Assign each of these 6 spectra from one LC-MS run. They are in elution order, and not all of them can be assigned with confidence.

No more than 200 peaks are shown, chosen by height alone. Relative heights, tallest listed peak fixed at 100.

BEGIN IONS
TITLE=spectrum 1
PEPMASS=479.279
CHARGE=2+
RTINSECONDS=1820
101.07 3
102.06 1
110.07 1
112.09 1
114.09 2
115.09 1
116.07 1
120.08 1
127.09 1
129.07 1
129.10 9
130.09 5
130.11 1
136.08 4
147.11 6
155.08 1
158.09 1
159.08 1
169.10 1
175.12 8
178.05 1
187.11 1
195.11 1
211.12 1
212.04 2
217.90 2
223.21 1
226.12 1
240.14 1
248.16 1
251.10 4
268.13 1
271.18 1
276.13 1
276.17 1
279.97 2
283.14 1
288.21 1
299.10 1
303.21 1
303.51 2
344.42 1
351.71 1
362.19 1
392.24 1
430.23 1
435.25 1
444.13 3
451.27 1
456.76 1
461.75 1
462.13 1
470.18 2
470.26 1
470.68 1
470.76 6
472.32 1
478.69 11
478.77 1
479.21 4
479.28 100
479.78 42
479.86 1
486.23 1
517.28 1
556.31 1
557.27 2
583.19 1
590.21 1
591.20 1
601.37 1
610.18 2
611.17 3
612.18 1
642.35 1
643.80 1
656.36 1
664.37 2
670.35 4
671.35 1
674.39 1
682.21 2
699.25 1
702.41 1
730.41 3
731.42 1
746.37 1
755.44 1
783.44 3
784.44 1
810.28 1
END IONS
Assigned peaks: 102.06 E immonium | 112.09 R-NH3 immonium | 158.09 y1-NH3+ | 175.12 y1+ | 211.12 b2-NH3+ | 271.18 y2-NH3+ | 288.21 y2+ | 435.25 y7-NH3++ | 470.76 parent-NH3++ | 472.32 y4+ | 479.28 parent++ | 479.78 parent++ M+1 | 486.23 b4+ | 557.27 b5+ | 601.37 y5+ | 670.35 b6+ | 730.41 y6+ | 731.42 y6+ M+1 | 755.44 a7+ | 783.44 b7+ | 784.44 b7+ M+1
Ranked matches:
1. AREEALLR	0.90

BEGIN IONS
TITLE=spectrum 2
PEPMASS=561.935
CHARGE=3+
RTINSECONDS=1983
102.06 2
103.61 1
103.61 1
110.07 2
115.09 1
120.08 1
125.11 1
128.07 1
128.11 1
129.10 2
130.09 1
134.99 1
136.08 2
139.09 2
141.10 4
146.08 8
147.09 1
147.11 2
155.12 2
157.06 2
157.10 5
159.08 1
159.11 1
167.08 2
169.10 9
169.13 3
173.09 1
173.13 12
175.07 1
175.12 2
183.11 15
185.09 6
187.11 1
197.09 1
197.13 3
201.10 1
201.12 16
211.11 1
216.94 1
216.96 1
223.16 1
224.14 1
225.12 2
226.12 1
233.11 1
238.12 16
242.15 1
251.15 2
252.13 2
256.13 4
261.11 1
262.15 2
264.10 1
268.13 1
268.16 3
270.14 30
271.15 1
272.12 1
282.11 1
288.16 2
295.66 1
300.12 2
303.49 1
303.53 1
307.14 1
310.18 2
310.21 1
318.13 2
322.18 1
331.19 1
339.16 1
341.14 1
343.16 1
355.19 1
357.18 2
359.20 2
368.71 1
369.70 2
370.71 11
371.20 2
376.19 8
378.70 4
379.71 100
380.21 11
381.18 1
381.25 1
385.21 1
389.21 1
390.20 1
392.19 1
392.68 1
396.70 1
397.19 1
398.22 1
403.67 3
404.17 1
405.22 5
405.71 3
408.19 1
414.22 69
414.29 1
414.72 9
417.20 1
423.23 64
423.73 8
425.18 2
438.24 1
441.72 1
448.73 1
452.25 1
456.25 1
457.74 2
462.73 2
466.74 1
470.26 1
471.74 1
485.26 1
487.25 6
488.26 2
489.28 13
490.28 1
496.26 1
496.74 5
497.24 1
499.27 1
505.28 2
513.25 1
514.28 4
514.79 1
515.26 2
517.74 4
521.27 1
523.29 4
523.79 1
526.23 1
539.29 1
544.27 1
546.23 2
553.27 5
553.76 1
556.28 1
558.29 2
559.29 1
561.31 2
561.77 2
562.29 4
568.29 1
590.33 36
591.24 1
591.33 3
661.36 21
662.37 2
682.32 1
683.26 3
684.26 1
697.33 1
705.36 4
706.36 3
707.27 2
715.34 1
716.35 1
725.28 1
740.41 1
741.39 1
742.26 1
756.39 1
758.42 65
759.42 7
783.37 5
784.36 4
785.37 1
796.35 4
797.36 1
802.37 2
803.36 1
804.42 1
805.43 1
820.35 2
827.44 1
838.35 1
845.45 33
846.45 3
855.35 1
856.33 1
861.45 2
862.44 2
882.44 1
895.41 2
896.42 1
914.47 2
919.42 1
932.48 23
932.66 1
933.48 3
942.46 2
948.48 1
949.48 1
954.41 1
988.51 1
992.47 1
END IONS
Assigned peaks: no ion series assigned
Ranked matches: unknown

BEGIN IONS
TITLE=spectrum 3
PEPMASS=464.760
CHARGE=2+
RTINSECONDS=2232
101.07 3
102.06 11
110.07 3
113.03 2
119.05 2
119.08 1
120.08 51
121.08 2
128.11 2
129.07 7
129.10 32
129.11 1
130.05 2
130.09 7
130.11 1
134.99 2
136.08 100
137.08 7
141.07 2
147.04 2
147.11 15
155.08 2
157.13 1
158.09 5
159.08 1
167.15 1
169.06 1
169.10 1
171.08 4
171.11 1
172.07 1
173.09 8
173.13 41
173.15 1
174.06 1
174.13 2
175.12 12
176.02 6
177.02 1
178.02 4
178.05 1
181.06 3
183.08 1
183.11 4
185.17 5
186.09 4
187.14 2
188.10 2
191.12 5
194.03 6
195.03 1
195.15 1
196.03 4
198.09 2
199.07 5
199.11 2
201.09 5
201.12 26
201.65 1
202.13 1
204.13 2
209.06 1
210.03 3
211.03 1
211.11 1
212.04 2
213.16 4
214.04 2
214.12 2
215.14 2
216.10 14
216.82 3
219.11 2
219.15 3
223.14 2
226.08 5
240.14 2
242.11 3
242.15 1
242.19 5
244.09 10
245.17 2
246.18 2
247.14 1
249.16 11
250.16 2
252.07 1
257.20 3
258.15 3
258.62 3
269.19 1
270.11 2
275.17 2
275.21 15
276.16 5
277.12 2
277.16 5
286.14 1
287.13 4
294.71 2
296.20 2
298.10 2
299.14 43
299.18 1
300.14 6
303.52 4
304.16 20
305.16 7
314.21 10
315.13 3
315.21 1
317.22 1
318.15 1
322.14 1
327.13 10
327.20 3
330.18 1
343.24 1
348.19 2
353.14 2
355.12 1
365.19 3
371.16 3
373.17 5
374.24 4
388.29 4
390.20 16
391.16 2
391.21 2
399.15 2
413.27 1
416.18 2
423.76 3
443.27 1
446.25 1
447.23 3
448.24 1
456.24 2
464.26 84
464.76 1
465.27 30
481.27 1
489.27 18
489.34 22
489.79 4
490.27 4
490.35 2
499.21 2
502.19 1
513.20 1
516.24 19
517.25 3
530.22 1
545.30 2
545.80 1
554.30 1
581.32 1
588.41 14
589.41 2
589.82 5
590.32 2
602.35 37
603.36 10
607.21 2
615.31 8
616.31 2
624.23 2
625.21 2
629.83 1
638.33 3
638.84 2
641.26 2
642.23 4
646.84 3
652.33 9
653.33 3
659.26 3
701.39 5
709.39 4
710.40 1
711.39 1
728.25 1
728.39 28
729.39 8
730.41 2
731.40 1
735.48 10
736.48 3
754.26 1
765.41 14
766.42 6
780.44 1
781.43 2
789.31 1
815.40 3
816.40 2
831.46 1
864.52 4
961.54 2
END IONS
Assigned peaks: 102.06 E immonium | 158.09 y1-NH3+ | 173.13 a2+ | 174.13 a2+ M+1 | 175.12 y1+ | 183.11 b2-H2O+ | 201.12 b2+ | 202.13 b2+ M+1 | 258.62 y4++ | 287.13 y2-NH3+ | 296.20 b3-H2O+ | 304.16 y2+ | 305.16 y2+ M+1 | 314.21 b3+ | 315.21 b3+ M+1 | 456.24 parent-NH3++ | 464.76 parent++ | 499.21 y4-NH3+ | 516.24 y4+ | 517.25 y4+ M+1 | 615.31 y5+ | 616.31 y5+ M+1 | 728.39 y6+ | 729.39 y6+ M+1
Ranked matches:
1. TVLVPDER	0.70
Probable co-eluting peptide: TNAENEFVTIKK, 3+, precursor 465.25. Ions: 147.11 y1+ | 216.10 b2+ | 275.21 y2+ | 388.29 y3+ | 416.18 b4+ | 489.34 y4+ | 530.22 b5+ | 588.41 y5+ | 659.26 b6+ | 735.48 y6+ | 864.52 y7+

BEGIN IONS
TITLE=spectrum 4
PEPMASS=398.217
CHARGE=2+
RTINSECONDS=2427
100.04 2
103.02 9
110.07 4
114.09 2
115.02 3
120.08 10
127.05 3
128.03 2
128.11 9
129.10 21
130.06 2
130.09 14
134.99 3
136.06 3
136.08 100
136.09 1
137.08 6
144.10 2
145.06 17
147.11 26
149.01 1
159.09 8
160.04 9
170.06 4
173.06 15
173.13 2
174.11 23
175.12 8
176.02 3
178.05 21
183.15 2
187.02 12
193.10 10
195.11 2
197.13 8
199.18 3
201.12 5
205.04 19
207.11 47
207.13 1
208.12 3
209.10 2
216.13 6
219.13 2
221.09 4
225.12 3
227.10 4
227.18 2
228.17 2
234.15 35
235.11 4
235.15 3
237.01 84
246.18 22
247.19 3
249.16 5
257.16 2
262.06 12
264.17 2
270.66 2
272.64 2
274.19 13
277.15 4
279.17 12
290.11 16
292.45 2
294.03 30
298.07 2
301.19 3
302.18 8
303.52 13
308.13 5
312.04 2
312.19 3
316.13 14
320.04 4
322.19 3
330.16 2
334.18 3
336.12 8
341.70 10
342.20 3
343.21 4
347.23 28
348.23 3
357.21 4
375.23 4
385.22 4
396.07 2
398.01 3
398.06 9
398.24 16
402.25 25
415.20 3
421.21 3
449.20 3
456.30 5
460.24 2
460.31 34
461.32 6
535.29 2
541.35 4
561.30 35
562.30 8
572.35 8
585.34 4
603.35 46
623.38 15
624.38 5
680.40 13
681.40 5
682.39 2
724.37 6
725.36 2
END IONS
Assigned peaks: 129.10 y1-H2O+ | 130.09 y1-NH3+ | 136.08 Y immonium | 137.08 Y immonium M+1 | 147.11 y1+ | 193.10 a2+ | 221.09 b2+ | 228.17 y2-H2O+ | 246.18 y2+ | 247.19 y2+ M+1 | 308.13 a3+ | 330.16 int DLT | 336.12 b3+ | 347.23 y3+ | 348.23 y3+ M+1 | 421.21 a4+ | 449.20 b4+ | 460.31 y4+ | 461.32 y4+ M+1
Ranked matches:
1. YGDLTVK	0.40

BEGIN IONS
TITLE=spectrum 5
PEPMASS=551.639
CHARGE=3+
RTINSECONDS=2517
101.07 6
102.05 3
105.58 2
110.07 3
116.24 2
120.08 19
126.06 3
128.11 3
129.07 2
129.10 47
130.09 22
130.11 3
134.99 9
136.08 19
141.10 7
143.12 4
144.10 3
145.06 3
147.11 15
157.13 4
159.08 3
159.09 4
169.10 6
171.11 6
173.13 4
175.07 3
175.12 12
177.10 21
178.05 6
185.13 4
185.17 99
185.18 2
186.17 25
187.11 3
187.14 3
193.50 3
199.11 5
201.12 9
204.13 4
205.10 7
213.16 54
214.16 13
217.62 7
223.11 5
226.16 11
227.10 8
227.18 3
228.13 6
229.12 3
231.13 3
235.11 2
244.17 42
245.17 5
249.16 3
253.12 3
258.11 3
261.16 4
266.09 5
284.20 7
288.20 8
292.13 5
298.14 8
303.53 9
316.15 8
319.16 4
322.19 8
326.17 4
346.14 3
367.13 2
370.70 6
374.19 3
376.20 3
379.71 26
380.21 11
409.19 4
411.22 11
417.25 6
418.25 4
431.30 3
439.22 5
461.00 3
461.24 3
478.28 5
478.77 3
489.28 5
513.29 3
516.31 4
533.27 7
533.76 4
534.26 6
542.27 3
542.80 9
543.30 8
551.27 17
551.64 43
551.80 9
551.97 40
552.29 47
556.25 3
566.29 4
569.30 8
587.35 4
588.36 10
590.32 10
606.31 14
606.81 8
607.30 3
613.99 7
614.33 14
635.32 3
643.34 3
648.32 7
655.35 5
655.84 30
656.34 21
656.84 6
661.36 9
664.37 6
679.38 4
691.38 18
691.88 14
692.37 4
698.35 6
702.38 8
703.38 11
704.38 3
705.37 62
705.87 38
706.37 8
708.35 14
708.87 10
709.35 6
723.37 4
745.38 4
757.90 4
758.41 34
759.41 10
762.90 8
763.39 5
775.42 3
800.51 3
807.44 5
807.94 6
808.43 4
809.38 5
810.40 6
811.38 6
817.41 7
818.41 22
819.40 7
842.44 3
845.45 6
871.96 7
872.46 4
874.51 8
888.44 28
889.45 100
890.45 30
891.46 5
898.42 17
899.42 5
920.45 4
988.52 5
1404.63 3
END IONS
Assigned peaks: 102.05 E immonium | 129.10 y1-H2O+ | 130.09 y1-NH3+ | 130.11 y1-H2O+ M+1 | 147.11 y1+ | 226.16 y2-H2O+ | 244.17 y2+ | 245.17 y2+ M+1 | 478.28 y8++ | 533.27 b9-NH3++ | 551.64 parent+++ | 551.97 parent+++ M+1 | 569.30 b5+ | 606.31 b10++ | 606.81 b10++ M+1 | 655.84 b11++ | 656.34 b11++ M+1 | 656.84 b11++ M+2 | 698.35 b6+ | 705.37 b12++ | 705.87 b12++ M+1 | 706.37 b12++ M+2 | 745.38 b13-NH3++
Ranked matches:
1. SRLPDELRDEVVPK	0.85
2. SLRPDELRDEVVPK	0.05
Probable co-eluting peptide: GFSYDTIDGK, 2+, precursor 551.76. Ions: 204.13 y2+ | 205.10 b2+ | 292.13 b3+ | 319.16 y3+ | 648.32 y6+ | 811.38 y7+

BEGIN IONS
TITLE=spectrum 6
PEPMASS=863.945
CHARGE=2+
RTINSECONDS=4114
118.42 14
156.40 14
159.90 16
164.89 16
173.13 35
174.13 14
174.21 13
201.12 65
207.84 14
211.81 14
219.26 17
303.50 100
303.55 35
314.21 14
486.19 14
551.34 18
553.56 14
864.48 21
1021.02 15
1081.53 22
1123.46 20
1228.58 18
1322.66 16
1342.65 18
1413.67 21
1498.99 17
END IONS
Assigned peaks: 173.13 a2+ | 201.12 b2+ | 314.21 b3+ | 1081.53 y9+ | 1228.58 y10+ | 1342.65 y11+ | 1413.67 y12+
Ranked matches:
1. TVIANFFNAWSELSK	0.90

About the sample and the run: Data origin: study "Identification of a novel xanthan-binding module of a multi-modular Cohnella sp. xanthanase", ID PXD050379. Organism(s): Cohnella sp. Digestion: trypsin. MS instrument: Q Exactive HF | fragmentation: HCD.